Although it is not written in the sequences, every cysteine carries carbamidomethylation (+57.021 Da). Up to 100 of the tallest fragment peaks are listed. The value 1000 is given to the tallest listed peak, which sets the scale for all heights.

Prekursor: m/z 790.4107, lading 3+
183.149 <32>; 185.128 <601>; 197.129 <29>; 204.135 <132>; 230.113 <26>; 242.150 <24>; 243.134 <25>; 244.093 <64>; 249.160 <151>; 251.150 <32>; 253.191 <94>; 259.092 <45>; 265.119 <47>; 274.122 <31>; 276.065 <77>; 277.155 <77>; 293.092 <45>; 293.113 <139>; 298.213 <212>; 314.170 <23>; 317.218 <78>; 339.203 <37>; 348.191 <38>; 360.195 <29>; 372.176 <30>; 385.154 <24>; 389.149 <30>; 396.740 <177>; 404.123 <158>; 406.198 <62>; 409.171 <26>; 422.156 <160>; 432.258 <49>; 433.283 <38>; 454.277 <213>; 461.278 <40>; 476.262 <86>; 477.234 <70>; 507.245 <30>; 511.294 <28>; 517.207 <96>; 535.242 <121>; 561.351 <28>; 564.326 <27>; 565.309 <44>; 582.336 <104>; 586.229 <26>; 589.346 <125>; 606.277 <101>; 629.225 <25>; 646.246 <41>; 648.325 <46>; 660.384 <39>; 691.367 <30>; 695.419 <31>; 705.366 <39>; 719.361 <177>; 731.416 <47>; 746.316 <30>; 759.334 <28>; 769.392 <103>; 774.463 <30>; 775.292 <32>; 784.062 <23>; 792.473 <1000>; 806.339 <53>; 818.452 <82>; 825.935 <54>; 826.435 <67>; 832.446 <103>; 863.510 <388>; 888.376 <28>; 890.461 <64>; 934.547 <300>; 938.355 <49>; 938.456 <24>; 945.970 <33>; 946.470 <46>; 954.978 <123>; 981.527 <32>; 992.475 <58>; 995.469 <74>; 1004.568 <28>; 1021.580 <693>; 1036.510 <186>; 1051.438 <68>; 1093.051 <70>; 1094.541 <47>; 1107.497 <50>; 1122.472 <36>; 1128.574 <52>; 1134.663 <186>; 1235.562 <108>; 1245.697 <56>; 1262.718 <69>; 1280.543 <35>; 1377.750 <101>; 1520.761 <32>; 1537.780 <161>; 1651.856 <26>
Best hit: IAIYEEICDQLSAAPIQHIGK
Certainty: 99%
Mods: only the fixed ones
Chemical formula: C105H169N27O33S
Calculated mass: 2368.2097 Da
Precursor error: +0.2 ppm
Explained intensity: 84%
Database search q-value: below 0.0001
Protein's organism: Cupriavidus necator
Measured neutral mass: 2368.210 Da
Ions assigned: 185.128 (b2); 204.135 (y2); 230.113 (int SAA); 242.150 (int QL); 243.134 (int EI); 244.093 (int DQ); 249.160 (int IY-CO); 251.150 (int HI); 259.092 (int EE); 265.119 (int YE-CO); 274.122 (int IC); 276.065 (int CD); 277.155 (int IY); 293.113 (int YE); 298.213 (b3); 317.218 (y3); 339.203 (int PIQ); 348.191 (int AIY); 372.176 (int EEI); 389.149 (int ICD); 396.740 (y7^2+); 404.123 (int CDQ); 406.198 (int IYE); 422.156 (int YEE); 432.258 (y8^2+); 433.283 (a4); 454.277 (y4); 461.278 (b4); 476.262 (int PIQH); 477.234 (int AIYE); 511.294 (y10^2+); 517.207 (int ICDQ); 535.242 (int IYEE); 565.309 (y5-NH3); 582.336 (y5); 589.346 (int PIQHI); 691.367 (a6); 695.419 (y6); 719.361 (b6); 769.392 (y14^2+); 792.473 (y7); 825.935 (y15^2+); 826.435 (y15^2+ isotope); 832.446 (b7); 863.510 (y8); 890.461 (y16^2+); 934.547 (y9); 945.970 (y17-H2O^2+); 946.470 (y17-NH3^2+); 954.978 (y17^2+); 992.475 (b8); 1021.580 (y10); 1036.510 (y18^2+); 1093.051 (y19^2+); 1107.497 (b9); 1128.574 (y20^2+); 1134.663 (y11); 1235.562 (b10); 1245.697 (y12-NH3); 1262.718 (y12); 1377.750 (y13); 1520.761 (y14-NH3); 1537.780 (y14)

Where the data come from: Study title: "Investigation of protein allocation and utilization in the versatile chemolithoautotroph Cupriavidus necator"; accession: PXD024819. Species sampled: Cupriavidus necator H16. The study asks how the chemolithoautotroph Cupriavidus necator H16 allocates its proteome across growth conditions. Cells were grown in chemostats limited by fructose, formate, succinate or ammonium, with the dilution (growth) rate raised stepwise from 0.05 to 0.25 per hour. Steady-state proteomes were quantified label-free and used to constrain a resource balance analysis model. Conditions of this sample: strain: H16 (DSM 428); genome: GCA_000009285.2; material: whole cells; setting: chemostat steady state; medium: minimal medium, ammonium limitation (fructose carbon source); dilution rate: 0.25 per hour. Protein cleavage by trypsin. The peptide ions were fragmented by HCD; the mass spectrometer was Q Exactive HF.